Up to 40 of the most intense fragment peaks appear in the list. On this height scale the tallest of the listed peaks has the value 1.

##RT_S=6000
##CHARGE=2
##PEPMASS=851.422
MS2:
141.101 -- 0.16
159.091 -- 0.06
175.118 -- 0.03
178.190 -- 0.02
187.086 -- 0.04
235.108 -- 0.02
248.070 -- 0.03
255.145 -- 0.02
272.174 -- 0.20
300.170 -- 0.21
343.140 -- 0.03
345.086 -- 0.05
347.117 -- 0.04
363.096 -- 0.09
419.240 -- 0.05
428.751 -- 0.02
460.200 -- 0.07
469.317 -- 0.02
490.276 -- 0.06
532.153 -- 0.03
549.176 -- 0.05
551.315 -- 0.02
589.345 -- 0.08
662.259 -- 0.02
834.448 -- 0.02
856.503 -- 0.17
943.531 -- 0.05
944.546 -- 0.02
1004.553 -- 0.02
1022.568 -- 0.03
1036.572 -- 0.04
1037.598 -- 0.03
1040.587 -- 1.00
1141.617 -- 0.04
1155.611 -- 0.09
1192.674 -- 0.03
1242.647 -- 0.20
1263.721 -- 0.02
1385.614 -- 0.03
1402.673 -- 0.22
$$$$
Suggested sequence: IWC(cam)SDPSPGIVAFPR
Probability correct: 0.99
Elemental formula: C78H116N20O21S; Theoretical neutral mass: 1700.8345 Da; From protein: BDNF/NT-3 growth factors receptor (NTRK2, Q16620); Species: Homo sapiens; Observed mass: 1700.829 Da; Order not shown by the fragments: I1-W2, P8-I10
Peak identities: imm(W) (159.091), y(1) (175.118), internal C(cam)S (248.070), y(2)-NH3 (255.145), y(2) (272.174), b(2) (300.170), internal C(cam)SD-H2O (345.086), internal WC(cam) (347.117), internal C(cam)SD (363.096), y(3) (419.240), y(8)++ (428.751), b(3) (460.200), y(4) (490.276), internal WC(cam)SD (549.176), internal PSPGIV (551.315), y(5) (589.345), b(5) (662.259), y(8) (856.503), y(9) (943.531), y(10)-H2O (1022.568), y(10) (1040.587), y(11) (1155.611), y(12) (1242.647), y(13) (1402.673)

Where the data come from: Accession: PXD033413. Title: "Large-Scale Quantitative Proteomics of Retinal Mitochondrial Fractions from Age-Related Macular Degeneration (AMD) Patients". Biological source: Homo sapiens. Recorded for this sample: material: retinal pigment epithelium, organelle-enriched fraction; clinical group: no AMD (Minnesota Grading System stage 1). The sample was digested using trypsin. What were the spectra measured on? Orbitrap Fusion Lumos.